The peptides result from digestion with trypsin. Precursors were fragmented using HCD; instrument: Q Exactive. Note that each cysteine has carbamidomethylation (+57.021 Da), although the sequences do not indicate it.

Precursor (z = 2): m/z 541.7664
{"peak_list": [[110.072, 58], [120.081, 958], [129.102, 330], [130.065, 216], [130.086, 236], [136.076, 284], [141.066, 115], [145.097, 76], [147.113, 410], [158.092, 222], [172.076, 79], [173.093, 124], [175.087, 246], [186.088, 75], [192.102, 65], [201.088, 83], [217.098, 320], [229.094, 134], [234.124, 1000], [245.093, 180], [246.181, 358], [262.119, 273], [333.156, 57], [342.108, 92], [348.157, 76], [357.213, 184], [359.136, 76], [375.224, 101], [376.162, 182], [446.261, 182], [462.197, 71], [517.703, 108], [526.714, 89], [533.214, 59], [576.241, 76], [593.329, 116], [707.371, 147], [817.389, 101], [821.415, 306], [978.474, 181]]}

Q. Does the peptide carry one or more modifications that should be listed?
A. No reportable modification.

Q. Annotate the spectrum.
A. 147.113 y1 +K, 246.181 y2 +V, 375.224 y3 +E, 446.261 y4 +A, 593.329 y5 +F, 707.371 y6 +N, 821.415 y7 +N, 262.119 b2 +NF, 376.162 b3 +N, 129.102 y1-H2O, 130.086 y1-NH3, 357.213 y3-H2O, 245.093 b2-NH3, 359.136 b3-NH3, 234.124 a2, 173.093 internal AE-CO, 201.088 internal AE, 229.094 internal NN, 333.156 internal NFA, 348.157 internal FAE, 462.197 internal NFAE, 120.081 immonium F

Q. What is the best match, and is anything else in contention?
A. NFNNFAEVK
Match probability: 0.99
Other contenders: nothing close